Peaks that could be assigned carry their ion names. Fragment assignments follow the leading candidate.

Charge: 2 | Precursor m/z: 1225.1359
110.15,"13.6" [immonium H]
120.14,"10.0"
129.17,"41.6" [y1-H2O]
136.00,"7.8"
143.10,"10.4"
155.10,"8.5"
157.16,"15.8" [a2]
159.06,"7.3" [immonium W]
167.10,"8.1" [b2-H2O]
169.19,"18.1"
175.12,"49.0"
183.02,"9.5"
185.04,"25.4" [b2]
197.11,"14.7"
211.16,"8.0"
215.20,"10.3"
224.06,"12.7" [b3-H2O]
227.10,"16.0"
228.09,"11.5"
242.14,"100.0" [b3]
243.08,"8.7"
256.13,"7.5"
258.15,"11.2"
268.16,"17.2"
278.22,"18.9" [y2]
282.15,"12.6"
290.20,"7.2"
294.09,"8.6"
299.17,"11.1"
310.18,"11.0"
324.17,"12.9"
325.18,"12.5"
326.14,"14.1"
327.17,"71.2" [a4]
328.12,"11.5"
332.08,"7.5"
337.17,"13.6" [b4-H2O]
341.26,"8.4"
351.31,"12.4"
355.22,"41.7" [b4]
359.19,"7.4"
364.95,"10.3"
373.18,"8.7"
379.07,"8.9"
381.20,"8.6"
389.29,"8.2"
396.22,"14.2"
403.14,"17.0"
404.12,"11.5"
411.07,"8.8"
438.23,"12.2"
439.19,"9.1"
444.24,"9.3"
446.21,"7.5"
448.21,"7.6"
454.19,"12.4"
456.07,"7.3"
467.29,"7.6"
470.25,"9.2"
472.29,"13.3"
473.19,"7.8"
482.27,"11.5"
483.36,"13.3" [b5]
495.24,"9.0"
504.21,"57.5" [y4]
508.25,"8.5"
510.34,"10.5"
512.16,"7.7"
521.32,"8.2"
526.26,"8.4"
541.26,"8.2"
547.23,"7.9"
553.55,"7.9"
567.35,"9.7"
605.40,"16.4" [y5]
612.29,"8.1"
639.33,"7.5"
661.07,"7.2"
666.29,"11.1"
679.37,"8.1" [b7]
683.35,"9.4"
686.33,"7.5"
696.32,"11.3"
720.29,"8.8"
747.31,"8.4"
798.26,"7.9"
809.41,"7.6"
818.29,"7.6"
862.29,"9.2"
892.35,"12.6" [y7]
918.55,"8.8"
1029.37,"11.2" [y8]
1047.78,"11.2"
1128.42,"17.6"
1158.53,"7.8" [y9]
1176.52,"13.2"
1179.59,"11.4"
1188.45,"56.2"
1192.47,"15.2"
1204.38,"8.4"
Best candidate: SPGIKPVIEAWIEHTWTPEMK, fairly high; else PSGIKPVIEAWIEHTWTPEMK, very low
Two adjacent residues could be the other way round.
Modified residues: none; Mass error: +2.5 ppm; Share of listed intensity explained: 35%; Bonds covered: 11 of 20; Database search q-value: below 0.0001; Taxon: Salmonella phage; Measured neutral mass: 2448.257 Da

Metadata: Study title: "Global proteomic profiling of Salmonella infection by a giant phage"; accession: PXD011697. This one is from Salmonella phage SPN3US. Recorded for this sample: material: cells; medium: M9CA medium with glucose. Proteolytic enzyme: trypsin. The instrument used was Orbitrap Fusion Lumos. Fragment tolerance: 0.5 m/z.